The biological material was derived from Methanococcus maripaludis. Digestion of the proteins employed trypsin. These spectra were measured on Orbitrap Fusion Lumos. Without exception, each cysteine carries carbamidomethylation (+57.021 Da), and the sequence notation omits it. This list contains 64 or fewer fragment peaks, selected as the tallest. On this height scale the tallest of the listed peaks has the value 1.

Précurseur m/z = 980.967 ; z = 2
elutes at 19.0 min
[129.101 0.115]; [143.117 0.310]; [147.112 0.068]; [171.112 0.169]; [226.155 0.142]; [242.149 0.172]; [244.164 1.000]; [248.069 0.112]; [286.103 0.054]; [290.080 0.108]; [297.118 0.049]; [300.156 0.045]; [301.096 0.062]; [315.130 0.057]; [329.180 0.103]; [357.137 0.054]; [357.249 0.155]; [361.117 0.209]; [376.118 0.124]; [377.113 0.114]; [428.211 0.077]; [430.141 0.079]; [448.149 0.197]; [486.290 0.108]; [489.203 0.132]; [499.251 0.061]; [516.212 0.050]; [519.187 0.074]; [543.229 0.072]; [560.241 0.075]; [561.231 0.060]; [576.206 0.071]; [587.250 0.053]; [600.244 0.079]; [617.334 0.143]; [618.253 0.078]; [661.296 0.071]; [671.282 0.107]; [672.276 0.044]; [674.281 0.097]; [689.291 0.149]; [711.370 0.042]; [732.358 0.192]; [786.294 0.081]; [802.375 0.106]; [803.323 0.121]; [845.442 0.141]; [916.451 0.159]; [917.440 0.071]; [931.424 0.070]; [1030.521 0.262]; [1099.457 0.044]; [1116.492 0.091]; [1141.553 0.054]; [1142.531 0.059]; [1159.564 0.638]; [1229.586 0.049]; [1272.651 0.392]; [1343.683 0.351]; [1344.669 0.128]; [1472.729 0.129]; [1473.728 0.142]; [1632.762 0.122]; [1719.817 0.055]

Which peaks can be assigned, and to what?
y1 +K 147.112 | y2 +P 244.164 | y3 +I 357.249 | y4 +E 486.290 | y5 +M 617.334 | y6 +D 732.358 | y7 +I 845.442 | y9 +NA 1030.521 | y10 +E 1159.564 | y11 +I 1272.651 | y12 +A 1343.683 | y13 +E 1472.729 | y14 +C 1632.762 | b2 +GI 171.112 | b3 +A 242.149 | b4 +S 329.180 | b5 +C 489.203 | b6 +E 618.253 | b7 +A 689.291 | b8 +I 802.375 | b9 +E 931.424 | b11 +NA 1116.492 | b12 +I 1229.586 | y1-H2O 129.101 | y2-H2O 226.155 | y10-H2O 1141.553 | y10-NH3 1142.531 | b6-H2O 600.244 | b7-H2O 671.282 | b11-NH3 1099.457 | a2 143.117 | a7 661.296 | int(SC) 248.069 | int(CE) 290.080 | int(ENA-H2O) 297.118 | int(AID) 300.156 | int(ENA) 315.130 | int(CEA) 361.117 | int(DME) 376.118 | int(SCE) 377.113 | int(AIEN) 428.211 | int(ASCE) 448.149 | y13 iso1 1473.728

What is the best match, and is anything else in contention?
GIASCEAIENAIDMEIPK (prob. 99%)

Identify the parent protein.
Coenzyme F420 hydrogenase subunit alpha (fruA, A0A2L1CBU4), residues 71 to 88; number of other genes with the same peptide: 4.

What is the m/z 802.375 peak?
The peak at m/z 802.375 is b8: the first 8 residues (GIASCEAI), charge 1+.